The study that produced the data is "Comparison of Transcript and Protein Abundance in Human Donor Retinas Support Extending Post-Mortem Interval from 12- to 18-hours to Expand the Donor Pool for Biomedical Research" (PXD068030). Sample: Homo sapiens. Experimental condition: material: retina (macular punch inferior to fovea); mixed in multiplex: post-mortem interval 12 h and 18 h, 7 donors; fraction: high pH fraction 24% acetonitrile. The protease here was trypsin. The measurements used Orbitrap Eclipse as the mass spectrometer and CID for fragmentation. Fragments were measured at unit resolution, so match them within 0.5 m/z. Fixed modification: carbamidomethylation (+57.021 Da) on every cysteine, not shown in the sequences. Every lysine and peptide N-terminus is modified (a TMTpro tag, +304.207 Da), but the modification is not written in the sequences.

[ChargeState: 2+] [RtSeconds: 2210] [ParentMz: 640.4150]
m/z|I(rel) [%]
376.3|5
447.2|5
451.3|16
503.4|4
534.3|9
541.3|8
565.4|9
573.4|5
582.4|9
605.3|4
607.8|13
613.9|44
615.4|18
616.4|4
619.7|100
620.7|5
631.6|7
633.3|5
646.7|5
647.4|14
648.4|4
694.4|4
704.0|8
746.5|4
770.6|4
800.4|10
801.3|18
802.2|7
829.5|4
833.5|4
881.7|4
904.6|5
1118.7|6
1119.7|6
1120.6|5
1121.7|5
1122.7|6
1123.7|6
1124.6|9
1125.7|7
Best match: AASVPVK (confident)
Calculated mass: 1278.8157 Da; Matched intensity: 26%; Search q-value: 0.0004; Organism: Homo sapiens; Measured neutral mass: 1278.815 Da; Stretches of unproven order: P5-V6
Assigned peaks: 376.3 (b1), 447.2 (b2), 451.3 (y1), 534.3 (b3), 605.3 (a4), 615.4 (b4-H2O), 616.4 (b4-H2O isotope), 631.6 (prec-H2O++), 633.3 (b4), 647.4 (y3), 648.4 (y3 isotope), 746.5 (y4), 829.5 (b6), 833.5 (y5), 904.6 (y6)